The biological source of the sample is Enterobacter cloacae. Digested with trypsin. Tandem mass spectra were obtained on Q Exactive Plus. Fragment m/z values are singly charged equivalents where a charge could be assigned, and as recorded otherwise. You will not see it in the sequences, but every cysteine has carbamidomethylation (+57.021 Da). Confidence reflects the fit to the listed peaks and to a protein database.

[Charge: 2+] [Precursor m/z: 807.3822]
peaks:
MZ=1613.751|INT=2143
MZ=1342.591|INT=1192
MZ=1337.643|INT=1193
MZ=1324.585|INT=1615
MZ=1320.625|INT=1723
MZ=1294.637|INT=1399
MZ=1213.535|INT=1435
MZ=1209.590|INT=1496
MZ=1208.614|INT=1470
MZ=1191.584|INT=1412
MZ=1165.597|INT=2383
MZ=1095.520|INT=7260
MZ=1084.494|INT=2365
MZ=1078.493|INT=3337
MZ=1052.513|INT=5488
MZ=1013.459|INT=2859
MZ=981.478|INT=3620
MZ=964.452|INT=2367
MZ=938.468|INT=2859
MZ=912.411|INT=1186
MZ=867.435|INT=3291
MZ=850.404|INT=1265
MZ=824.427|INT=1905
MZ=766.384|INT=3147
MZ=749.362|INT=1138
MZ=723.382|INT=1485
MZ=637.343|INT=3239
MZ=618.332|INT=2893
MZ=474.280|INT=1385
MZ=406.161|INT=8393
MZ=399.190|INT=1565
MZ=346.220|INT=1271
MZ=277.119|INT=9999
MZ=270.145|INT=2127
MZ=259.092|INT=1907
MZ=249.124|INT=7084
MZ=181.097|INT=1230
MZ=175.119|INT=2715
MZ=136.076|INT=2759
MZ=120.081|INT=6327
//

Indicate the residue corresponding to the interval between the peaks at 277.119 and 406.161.
The gap amounts to 129.042; the matching residue is glutamate (E) at residue mass 129.043.

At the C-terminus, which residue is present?
Arginine (R)

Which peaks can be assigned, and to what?
175.119: y1 +R, 346.220: y2 +K(+43.01), 474.280: y3 +Q, 637.343: y4 +Y, 766.384: y5 +E, 867.435: y6 +T, 981.478: y7 +N, 1095.520: y8 +N, 1208.614: y9 +L, 1337.643: y10 +E, 277.119: b2 +FE, 406.161: b3 +E, 749.362: y5-NH3, 850.404: y6-NH3, 964.452: y7-NH3, 1078.493: y8-NH3, 1191.584: y9-NH3, 1320.625: y10-NH3, 249.124: a2, 1613.751: precursor, 259.092: int. EE, 120.081: immonium F, 136.076: immonium Y

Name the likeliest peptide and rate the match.
FEELNNTEYQK(+43.01)R
Probability correct: 0.90

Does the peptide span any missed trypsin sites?
Zero missed sites.

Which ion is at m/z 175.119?
At m/z 175.119 the ion is y1, which denotes the last residue (R), charge 1+.